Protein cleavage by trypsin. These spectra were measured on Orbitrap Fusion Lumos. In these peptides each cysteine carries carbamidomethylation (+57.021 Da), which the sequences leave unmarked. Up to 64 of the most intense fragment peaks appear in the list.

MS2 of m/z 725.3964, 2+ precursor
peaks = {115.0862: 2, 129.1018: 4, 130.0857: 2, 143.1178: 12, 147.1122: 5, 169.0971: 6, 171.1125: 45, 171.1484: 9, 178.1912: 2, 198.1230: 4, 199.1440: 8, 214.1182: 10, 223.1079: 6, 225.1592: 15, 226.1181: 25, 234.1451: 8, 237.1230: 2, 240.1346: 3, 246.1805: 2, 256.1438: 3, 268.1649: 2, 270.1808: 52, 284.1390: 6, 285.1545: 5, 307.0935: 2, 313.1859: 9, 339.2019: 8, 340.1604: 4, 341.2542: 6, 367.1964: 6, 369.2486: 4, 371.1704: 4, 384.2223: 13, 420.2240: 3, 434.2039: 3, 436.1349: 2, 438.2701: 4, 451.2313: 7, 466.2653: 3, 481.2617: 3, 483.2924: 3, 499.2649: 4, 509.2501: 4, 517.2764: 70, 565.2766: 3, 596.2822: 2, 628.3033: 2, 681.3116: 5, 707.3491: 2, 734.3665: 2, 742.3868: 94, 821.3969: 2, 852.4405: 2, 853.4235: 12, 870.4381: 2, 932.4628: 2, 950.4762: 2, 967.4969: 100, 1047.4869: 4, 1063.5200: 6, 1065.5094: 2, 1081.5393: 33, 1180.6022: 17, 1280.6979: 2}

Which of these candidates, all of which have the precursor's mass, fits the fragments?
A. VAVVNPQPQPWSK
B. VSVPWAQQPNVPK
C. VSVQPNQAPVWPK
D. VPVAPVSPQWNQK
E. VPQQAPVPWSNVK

A

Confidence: 99%
Annotated peaks: y8 (967.4969), y6 (742.3868), y4 (517.2764), b3 (270.1808), b2 (171.1125), y9 (1081.5393), int(PQ) (226.1181), y10 (1180.6022), int(AVVN) (384.2223), y7-NH3 (853.4235), a2 (143.1178), int(VN) (214.1182), int(VV-CO) (171.1484), int(VVN) (313.1859), y2 (234.1451), int(VV) (199.1440), int(PQPQ) (451.2313), a4 (341.2542), int(PW) (284.1390), y9-H2O (1063.5200), y1 (147.1122), int(NPQ) (340.1604), b4 (369.2486), int(PQ-CO) (198.1230), y4-H2O (499.2649), int(PWS) (371.1704), y1-H2O (129.1018), int(PQPW) (509.2501), b5 (483.2924), y3 (420.2240), b5-NH3 (466.2653), int(PW-CO) (256.1438), int(PQPWS) (596.2822), y7-H2O (852.4405), y7 (870.4381), y8-NH3 (950.4762), y5-NH3 (628.3033), y1-NH3 (130.0857)